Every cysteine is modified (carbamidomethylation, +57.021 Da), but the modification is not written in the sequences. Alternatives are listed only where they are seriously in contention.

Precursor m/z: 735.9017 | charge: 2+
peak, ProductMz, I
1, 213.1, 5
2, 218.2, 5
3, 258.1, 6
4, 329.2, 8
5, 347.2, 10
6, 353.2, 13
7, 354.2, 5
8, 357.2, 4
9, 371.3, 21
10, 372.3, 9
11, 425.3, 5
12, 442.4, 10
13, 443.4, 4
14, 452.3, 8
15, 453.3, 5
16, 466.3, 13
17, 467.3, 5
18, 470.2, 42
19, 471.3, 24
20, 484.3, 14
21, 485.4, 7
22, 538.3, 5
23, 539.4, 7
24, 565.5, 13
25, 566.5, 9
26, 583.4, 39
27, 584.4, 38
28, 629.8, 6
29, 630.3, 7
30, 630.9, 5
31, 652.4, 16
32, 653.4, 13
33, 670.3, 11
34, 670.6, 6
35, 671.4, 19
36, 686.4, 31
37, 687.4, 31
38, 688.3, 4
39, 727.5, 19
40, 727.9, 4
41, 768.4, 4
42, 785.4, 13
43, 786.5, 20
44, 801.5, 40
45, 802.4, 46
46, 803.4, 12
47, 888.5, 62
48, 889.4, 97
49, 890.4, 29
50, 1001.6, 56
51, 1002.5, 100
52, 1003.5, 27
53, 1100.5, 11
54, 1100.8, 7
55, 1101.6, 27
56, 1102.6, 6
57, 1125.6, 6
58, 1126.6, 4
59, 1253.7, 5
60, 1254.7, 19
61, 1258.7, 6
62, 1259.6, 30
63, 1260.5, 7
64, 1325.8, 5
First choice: IVSAVLSDPELEAK
Estimated confidence: secure
Competing matches: -
Elemental formula: C65H111N15O23
Calculated monoisotopic mass: 1469.7977 Da
Precursor mass error: -6.0 ppm
Cleavages seen: 8 of 13
Taxon: Prymnesium parvum
Precursor neutral mass: 1469.789 Da
Order not shown by the fragments: I1-V2, S3-A4, P9-L11, A13-K14
Matched peaks:
y2 218.2
y3 347.2
y6 686.4
y7 801.5
y8 888.5
y9 1001.6
y10 1100.5
y12 1258.7
y12^2 629.8
b2 213.1
b4 371.3
b5 470.2
b6 583.4
b8 785.4
b12 1253.7
y3-H2O 329.2
b4-H2O 353.2
b5-H2O 452.3
b6-H2O 565.5
b7-H2O 652.4
b8-NH3 768.4
a5 442.4
b7 or y13-H2O^2 670.3

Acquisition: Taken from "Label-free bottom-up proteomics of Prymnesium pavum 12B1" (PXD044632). The biological material was derived from Prymnesium parvum. The sample: strain: 12B1; material: lyophilized cell pellet; extract: tryptic peptides (urea/SDS lysate). Digest: trypsin. The peptide ions were fragmented by CID; the mass spectrometer was Orbitrap Fusion. Expect fragment mass errors of up to 0.5 m/z.